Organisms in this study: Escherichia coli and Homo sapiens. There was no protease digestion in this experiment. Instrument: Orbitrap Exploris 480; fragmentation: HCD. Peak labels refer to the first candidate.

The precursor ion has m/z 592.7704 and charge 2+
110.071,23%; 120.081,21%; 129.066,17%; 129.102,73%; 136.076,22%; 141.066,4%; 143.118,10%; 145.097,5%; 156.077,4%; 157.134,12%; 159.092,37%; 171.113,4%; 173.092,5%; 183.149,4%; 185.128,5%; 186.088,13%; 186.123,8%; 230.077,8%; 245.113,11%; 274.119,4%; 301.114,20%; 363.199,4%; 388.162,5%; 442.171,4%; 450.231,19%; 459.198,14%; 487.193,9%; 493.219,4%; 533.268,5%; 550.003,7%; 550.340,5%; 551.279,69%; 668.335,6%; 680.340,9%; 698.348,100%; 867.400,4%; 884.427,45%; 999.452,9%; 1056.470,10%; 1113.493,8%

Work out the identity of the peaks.
363.199 y3+ +RTS | 450.231 y4+ +S | 551.279 y5+ +T | 698.348 y6+ +F | 884.427 y7+ +W | 999.452 y8+ +D | 1056.470 y9+ +G | 1113.493 y10+ +G | 129.066 b2+ +AG | 186.088 b3+ +G | 301.114 b4+ +D | 487.193 b5+ +W | 533.268 y5-H2O+ | 680.340 y6-H2O+ | 867.400 y7-NH3+ | 459.198 a5+ | 230.077 internal-GGD | 120.081 imm F | 159.092 imm W

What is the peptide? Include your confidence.
AGGDWFTSRTS [0.99]

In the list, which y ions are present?
y3, y4, y5, y6, y7, y8, y9 and y10.

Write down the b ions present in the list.
b2, b3, b4 and b5.

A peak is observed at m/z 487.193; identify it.
The ion b5+ gives the peak at m/z 487.193; it corresponds to the first 5 residues (AGGDW), charge 1+.

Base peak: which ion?
The ion observed at m/z 698.348 is y6+. It represents the last 6 residues (FTSRTS), charge 1+.